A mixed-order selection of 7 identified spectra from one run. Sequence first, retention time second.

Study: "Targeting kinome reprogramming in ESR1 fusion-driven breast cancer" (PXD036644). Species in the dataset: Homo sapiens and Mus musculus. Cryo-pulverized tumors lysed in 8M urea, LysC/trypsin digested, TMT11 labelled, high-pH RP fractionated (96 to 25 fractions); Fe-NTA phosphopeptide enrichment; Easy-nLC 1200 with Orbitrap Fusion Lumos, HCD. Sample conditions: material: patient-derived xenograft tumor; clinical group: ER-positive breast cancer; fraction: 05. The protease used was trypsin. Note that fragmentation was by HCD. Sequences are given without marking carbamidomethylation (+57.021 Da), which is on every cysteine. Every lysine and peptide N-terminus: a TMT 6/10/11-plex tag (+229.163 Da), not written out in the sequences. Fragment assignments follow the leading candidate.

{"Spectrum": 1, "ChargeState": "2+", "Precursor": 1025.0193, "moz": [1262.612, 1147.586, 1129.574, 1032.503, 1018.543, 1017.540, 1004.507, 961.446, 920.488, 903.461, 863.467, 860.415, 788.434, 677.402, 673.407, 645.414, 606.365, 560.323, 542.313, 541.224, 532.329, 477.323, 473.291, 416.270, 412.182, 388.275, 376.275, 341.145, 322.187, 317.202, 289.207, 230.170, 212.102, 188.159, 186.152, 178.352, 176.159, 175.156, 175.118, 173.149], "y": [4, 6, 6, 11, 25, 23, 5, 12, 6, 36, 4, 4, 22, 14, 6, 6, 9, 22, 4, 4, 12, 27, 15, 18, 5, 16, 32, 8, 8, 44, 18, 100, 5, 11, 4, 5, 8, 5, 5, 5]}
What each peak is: y1+ 376.28 | y2+ 477.32 | y3+ 606.37 | y4+ 677.40 | y6+ 863.47 | y7+ 920.49 | y8+ 1017.54 | b1+ 317.20 | b2+ 416.27 | b3+ 473.29 | b4+ 560.32 | b5+ 673.41 | b6+ 788.43 | b7+ 903.46 | b8+ 1032.50 | b4-H2O+ 542.31 | a1+ 289.21 | a2+ 388.28 | a4+ 532.33 | a5+ 645.41 | a8+ 1004.51 | internal-PGG 212.10 | internal-EPGG 341.15 | internal-PGGEA 412.18 | internal-PGGEAE 541.22 | intact tag 230.17 | y8+ 13C 1018.54
Rank 1: SVGSLDDEPGGEAETK [99%]
RT (min): 44.8

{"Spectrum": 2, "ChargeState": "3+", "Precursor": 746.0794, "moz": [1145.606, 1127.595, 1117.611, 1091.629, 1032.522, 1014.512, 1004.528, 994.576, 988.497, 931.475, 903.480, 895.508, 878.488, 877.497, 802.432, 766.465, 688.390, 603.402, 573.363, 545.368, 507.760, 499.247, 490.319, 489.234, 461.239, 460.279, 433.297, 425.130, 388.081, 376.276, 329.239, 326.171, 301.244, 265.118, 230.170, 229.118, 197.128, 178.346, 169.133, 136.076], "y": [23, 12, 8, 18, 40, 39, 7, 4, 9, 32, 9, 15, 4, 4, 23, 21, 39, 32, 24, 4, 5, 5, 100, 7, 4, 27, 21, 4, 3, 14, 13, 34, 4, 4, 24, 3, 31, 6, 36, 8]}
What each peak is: y1+ 376.28 | y2+ 433.30 | y3+ 490.32 | y4+ 603.40 | y5+ 766.47 | y6+ 895.51 | y7+ 994.58 | y8+ 1091.63 | b1+ 329.24 | b2+ 460.28 | b3+ 573.36 | b4+ 688.39 | b5+ 802.43 | b6+ 931.48 | b7+ 1032.52 | b8+ 1145.61 | y6-H2O+ 877.50 | y6-NH3+ 878.49 | b7-H2O+ 1014.51 | b8-H2O+ 1127.60 | a1+ 301.24 | a3+ 545.37 | a6+ 903.48 | a7+ 1004.53 | a8+ 1117.61 | internal-PV-CO 169.13 | internal-PV 197.13 | internal-ID 229.12 | internal-PVE 326.17 | internal-PVEY 489.23 | immonium Y 136.08 | intact tag 230.17
Rank 1: VMIDNETLPVEYLGGK [99%]
RT (min): 91.4

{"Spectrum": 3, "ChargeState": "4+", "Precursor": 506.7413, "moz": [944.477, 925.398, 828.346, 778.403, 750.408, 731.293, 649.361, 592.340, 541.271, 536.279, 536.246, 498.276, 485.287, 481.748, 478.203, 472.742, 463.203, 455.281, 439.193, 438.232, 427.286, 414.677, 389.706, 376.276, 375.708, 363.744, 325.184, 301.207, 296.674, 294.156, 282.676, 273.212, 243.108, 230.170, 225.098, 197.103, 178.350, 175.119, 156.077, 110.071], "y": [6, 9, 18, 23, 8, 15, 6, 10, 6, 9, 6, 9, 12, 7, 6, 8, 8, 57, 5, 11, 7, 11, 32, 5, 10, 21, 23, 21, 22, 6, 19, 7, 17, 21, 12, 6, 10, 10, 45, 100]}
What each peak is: y1+ 156.08 | y2+ 243.11 | y8+ 731.29 | y9+ 828.35 | y9++ 414.68 | y10+ 925.40 | y10++ 463.20 | y15+++ 478.20 | b1+ 301.21 | b3+ 455.28 | b4+ 592.34 | b4++ 296.67 | b5+ 649.36 | b5++ 325.18 | b6+ 778.40 | b6++ 389.71 | b7++ 438.23 | b8++ 481.75 | y2-H2O+ 225.10 | b8-H2O+ 944.48 | b8-H2O++ 472.74 | b9-H2O++ 541.27 | a1+ 273.21 | a3+ 427.29 | a6+ 750.41 | immonium H 110.07 | intact tag 230.17
Rank 1: APGHGEPSHPPGGSGTESH [99%]
RT (min): 22.2

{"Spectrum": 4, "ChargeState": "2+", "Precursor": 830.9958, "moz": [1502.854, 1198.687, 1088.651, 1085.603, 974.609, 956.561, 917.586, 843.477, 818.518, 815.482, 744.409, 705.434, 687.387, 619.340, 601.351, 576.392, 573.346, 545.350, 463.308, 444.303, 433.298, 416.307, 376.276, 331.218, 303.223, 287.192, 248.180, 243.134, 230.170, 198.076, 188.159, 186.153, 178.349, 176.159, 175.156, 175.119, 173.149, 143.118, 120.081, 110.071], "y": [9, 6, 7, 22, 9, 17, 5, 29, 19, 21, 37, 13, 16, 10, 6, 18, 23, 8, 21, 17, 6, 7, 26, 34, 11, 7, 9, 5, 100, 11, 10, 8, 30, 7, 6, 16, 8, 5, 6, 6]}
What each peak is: y1+ 376.28 | y2+ 463.31 | y3+ 576.39 | y4+ 705.43 | y5+ 818.52 | y6+ 917.59 | y7+ 974.61 | y8+ 1088.65 | b1+ 331.22 | b2+ 444.30 | b3+ 573.35 | b4+ 687.39 | b5+ 744.41 | b6+ 843.48 | b7+ 956.56 | b8+ 1085.60 | b9+ 1198.69 | a1+ 303.22 | a2+ 416.31 | a3+ 545.35 | a6+ 815.48 | internal-LE 243.13 | intact tag 230.17
Rank 1: TLENGVLELSK [99%]
RT (min): 72.0

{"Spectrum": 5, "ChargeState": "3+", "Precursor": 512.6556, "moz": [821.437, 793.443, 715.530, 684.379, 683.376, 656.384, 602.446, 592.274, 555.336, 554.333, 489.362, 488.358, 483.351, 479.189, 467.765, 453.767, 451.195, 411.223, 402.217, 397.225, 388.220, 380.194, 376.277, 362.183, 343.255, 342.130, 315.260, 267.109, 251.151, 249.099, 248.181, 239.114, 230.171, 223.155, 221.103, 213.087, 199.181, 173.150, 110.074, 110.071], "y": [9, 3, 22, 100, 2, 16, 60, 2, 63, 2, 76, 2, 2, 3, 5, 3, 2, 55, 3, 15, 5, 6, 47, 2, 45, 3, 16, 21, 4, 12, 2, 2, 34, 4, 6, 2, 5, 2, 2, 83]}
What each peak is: y1+ 376.28 | y2+ 489.36 | y3+ 602.45 | y4+ 715.53 | b1+ 343.26 | b3+ 555.34 | b4+ 684.38 | b5+ 821.44 | b5++ 411.22 | b6++ 467.77 | b5-H2O++ 402.22 | a1+ 315.26 | a4+ 656.38 | a5+ 793.44 | internal-PD 213.09 | internal-HL-CO 223.16 | internal-EH-CO 239.11 | internal-EH-H2O 249.10 | internal-HL 251.15 | internal-EH 267.11 | internal-PDE 342.13 | internal-EHL-H2O 362.18 | internal-EHL 380.19 | internal-PDEH 479.19 | internal-PDEHL 592.27 | immonium H 110.07 | intact tag 230.17
Rank 1: IPDEHLILK [99%]
RT (min): 65.7

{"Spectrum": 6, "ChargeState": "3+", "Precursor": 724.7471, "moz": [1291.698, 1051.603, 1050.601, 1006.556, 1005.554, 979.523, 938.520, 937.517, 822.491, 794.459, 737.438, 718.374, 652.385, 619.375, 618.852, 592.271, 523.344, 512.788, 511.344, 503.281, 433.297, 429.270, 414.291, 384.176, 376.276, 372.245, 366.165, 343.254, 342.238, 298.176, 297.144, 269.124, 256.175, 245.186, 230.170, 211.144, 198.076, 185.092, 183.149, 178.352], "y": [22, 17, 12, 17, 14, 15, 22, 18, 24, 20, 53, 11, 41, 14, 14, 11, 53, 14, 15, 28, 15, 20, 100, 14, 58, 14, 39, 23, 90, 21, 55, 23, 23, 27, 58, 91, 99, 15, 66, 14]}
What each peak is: y1+ 376.28 | y2+ 523.34 | y3+ 652.39 | y5+ 822.49 | y6+ 937.52 | y7+ 1050.60 | b1+ 343.25 | b2+ 414.29 | b3+ 511.34 | b5+ 737.44 | b6+ 794.46 | b8-H2O+ 1005.55 | intact tag 230.17 | b8-H2O+ 13C 1006.56
Rank 1: LAPPEGQTVLDGLEFK [99%]
RT (min): 92.4

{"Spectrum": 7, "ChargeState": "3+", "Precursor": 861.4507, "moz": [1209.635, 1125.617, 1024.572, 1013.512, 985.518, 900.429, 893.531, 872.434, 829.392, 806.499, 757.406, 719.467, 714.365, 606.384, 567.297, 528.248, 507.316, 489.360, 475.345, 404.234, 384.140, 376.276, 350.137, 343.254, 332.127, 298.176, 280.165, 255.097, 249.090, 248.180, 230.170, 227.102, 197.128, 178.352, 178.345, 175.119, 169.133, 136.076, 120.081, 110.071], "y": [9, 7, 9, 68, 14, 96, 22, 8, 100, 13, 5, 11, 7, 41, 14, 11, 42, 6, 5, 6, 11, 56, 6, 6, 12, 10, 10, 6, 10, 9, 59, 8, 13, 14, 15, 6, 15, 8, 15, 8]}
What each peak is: y1+ 376.28 | y2+ 507.32 | y3+ 606.38 | y4+ 719.47 | y5+ 806.50 | y6+ 893.53 | y7+ 1024.57 | y8+ 1125.62 | b2+ 404.23 | b3+ 567.30 | b4+ 714.37 | b5+ 829.39 | b6+ 900.43 | b7+ 1013.51 | b9+ 1209.64 | a6+ 872.43 | a7+ 985.52 | internal-PV-CO 169.13 | internal-PV 197.13 | internal-TM(ox) 249.09 | internal-PVT-H2O 280.17 | internal-PVT 298.18 | internal-TM(ox)T-H2O 332.13 | internal-TM(ox)T 350.14 | immonium F 120.08 | immonium Y 136.08 | intact tag 230.17
Rank 1: SSYFDAIPVTM(ox)TMSSIVMK [95%]
RT (min): 99.3